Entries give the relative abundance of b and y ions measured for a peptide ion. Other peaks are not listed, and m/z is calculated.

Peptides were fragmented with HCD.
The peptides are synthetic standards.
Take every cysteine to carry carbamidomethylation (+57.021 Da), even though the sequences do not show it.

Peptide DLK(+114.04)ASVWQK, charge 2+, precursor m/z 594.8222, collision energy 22
- 1042.532; 110 = b8
- 960.526; 230 = y7
- 914.473; 80 = b7
- 728.394; 160 = b6
- 718.388; 1000 = y6
- 647.351; 420 = y5
- 542.293; 320 = b4
- 537.309; 290 = y8^2
- 480.767; 860 = y7^2
- 471.256; 570 = b3
- 461.251; 240 = y3
- 275.171; 90 = y2
- 229.118; 100 = b2
- 147.113; 310 = y1

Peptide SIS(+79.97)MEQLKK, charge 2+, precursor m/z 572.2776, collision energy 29
- 943.432; 1000 = y7
- 776.433; 560 = y6
- 645.393; 580 = y5
- 516.350; 280 = y4
- 472.220; 270 = y7^2
- 388.720; 60 = y6^2
- 388.292; 210 = y3
- 368.122; 210 = b3
- 275.208; 390 = y2
- 201.123; 500 = b2
- 147.113; 570 = y1

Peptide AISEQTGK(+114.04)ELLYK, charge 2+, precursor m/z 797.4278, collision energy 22
- 1409.727; 80 = y11
- 1284.679; 230 = b11
- 1193.652; 150 = y9
- 1171.595; 80 = b10
- 1065.594; 330 = y8
- 964.546; 210 = y7
- 929.469; 90 = b8
- 705.367; 1000 = y11^2
- 665.387; 70 = y5
- 661.851; 90 = y10^2
- 630.309; 70 = b6
- 536.344; 90 = y4
- 529.262; 120 = b5
- 423.260; 120 = y3
- 310.176; 230 = y2
- 185.128; 60 = b2
- 147.113; 120 = y1

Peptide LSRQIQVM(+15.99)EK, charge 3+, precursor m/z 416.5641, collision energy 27
- 726.426; 40 = b6
- 650.318; 130 = y5
- 598.367; 120 = b5
- 567.800; 1000 = y9^2
- 551.290; 30 = b9^2
- 524.284; 130 = y8^2
- 522.259; 290 = y4
- 485.283; 200 = b4
- 423.191; 120 = y3
- 363.716; 30 = b6^2
- 357.224; 40 = b3
- 299.687; 30 = b5^2
- 276.155; 50 = y2
- 261.633; 10 = y4^2
- 243.145; 30 = b4^2
- 201.123; 40 = b2
- 147.113; 60 = y1

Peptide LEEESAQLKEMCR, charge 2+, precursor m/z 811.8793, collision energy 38
- 1380.625; 350 = y11
- 1251.582; 420 = y10
- 1122.539; 950 = y9
- 1035.507; 440 = y8
- 964.470; 600 = y7
- 836.412; 1000 = y6
- 723.328; 700 = y5
- 595.233; 800 = y4
- 561.773; 150 = y9^2
- 466.190; 650 = y3
- 372.177; 160 = b3
- 243.134; 860 = b2
- 175.119; 560 = y1

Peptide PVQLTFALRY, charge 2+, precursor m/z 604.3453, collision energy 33
- 1110.631; 230 = y9
- 1011.562; 1000 = y8
- 883.504; 740 = y7
- 770.420; 760 = y6
- 669.372; 310 = y5
- 522.303; 140 = y4
- 451.266; 70 = y3
- 338.182; 90 = y2
- 325.187; 540 = b3
- 197.128; 390 = b2
- 182.081; 180 = y1

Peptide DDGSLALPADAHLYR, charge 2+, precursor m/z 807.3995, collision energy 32
- 1239.684; 30 = y11
- 1126.600; 200 = y10
- 1055.563; 220 = y9
- 942.479; 1000 = y8
- 845.426; 30 = y7
- 774.389; 30 = y6
- 672.320; 10 = b7
- 659.362; 180 = y5
- 588.325; 30 = y4
- 559.236; 100 = b6
- 528.285; 20 = y9^2
- 488.199; 30 = b5
- 471.743; 90 = y8^2
- 451.266; 20 = y3
- 375.115; 60 = b4
- 338.182; 20 = y2
- 288.083; 40 = b3
- 231.061; 40 = b2
- 175.119; 40 = y1

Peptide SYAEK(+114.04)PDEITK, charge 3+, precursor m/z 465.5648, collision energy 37
- 1073.547; 30 = y8
- 944.505; 60 = y7
- 702.367; 1000 = y6
- 605.314; 150 = y5
- 574.267; 30 = b9^2
- 490.287; 150 = y4
- 472.756; 40 = y7^2
- 361.245; 130 = y3
- 351.687; 30 = y6^2
- 322.140; 60 = b3
- 251.103; 280 = b2
- 248.160; 380 = y2
- 147.113; 240 = y1

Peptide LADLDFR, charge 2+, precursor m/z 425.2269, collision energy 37
- 736.362; 150 = y6
- 665.325; 160 = y5
- 550.298; 140 = y4
- 437.214; 50 = y3
- 322.187; 1000 = y2
- 300.155; 40 = b3
- 185.128; 90 = b2
- 175.119; 140 = y1